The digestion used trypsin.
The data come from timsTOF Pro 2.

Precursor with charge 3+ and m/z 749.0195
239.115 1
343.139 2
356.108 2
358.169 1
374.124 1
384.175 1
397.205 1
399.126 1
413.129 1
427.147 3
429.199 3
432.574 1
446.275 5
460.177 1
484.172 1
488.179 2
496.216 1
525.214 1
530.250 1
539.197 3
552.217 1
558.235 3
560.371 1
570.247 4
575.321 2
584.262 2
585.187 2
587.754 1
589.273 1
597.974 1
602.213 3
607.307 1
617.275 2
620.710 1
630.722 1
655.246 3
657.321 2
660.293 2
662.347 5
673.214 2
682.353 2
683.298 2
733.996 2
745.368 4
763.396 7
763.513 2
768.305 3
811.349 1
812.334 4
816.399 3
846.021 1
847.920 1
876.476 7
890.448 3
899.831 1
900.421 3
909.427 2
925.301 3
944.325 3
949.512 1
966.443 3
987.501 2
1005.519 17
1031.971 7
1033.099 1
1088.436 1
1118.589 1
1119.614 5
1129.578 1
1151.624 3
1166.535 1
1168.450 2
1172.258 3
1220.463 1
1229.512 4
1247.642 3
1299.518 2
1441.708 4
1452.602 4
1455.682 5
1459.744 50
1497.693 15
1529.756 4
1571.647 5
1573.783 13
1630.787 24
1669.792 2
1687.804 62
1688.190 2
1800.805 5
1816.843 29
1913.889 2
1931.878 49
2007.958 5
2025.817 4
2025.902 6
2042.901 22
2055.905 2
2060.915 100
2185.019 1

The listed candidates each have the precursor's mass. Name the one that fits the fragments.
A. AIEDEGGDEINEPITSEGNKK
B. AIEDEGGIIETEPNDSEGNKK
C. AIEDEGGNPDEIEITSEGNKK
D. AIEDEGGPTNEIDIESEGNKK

Answer: C, AIEDEGGNPDEIEITSEGNKK.

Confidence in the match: almost certain
Assignments:
ion	m/z
y4	446.275
y5 +E	575.321
y6 +S	662.347
y7 +T	763.396
y8 +I	876.476
y9 +E	1005.519
y10 +I	1118.589
y11 +E	1247.642
y13 +PD	1459.744
y14 +N	1573.783
y15 +G	1630.787
y16 +G	1687.804
y17 +E	1816.843
y18 +D	1931.878
y18++	966.443
y19 +E	2060.915
b4	429.199
b5 +E	558.235
y9-H2O	987.501
y13-H2O	1441.708
y16-H2O	1669.792
y17-NH3++	900.421
y18-H2O	1913.889
y19-H2O	2042.901
b8-H2O	768.305